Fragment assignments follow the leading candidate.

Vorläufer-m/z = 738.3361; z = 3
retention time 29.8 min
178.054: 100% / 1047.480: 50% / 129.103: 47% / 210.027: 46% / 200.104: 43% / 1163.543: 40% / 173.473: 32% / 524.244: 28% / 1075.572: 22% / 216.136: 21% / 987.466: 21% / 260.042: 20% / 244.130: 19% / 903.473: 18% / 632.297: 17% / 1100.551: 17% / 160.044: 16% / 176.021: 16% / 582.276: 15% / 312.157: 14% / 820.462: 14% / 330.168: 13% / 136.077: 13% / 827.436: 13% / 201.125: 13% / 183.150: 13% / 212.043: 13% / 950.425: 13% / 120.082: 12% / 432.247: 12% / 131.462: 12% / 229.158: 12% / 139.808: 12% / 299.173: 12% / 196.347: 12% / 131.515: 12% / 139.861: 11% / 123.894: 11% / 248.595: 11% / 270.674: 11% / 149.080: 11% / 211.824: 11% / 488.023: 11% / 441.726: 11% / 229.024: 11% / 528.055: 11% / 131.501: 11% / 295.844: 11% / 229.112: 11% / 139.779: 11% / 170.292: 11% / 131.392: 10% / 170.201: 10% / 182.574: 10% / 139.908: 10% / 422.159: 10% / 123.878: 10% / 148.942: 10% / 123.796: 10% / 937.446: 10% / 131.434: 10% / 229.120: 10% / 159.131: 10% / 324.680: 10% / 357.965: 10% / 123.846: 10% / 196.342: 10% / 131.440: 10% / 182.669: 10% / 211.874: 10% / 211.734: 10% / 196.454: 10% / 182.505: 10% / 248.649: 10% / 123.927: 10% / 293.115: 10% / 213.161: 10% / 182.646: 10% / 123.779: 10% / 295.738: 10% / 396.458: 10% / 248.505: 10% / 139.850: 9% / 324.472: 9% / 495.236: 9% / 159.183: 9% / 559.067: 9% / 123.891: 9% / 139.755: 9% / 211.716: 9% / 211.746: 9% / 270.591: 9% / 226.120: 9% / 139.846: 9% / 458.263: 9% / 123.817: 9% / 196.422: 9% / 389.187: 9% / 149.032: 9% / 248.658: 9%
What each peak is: y8 at 950.425; y9 at 1047.480; y9(2+) at 524.244; b2 at 293.115; b3 at 422.159; b5 at 632.297; y1-H2O at 129.103; y2-H2O at 216.136; Imm-Y at 136.077
Best match: EYEPIYEELPGWQEDTSK
Probability: 0.90
Modifications: none
Monoisotopic mass: 2211.9848 Da
Error: +0.7 ppm
Source protein: Adenylosuccinate synthetase (purA, Q1PYE7)
Location: 367-384
Protein's organism: Kuenenia stuttgartiensis
Observed mass: 2211.986 Da
Order taken from the database: E1-Y2, P4-I5, Y6-L9, G11-K18

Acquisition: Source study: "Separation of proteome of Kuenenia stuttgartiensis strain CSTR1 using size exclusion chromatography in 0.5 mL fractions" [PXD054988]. Origin (species): Candidatus Kuenenia stuttgartensis. Sample details: run type: fraction series; strain: CSTR1; material: cell extract; extract: size exclusion fraction F17 (0.5 mL); fraction: F17. Protease: trypsin. Peptides were fragmented with HCD and the spectra were recorded on Orbitrap Fusion.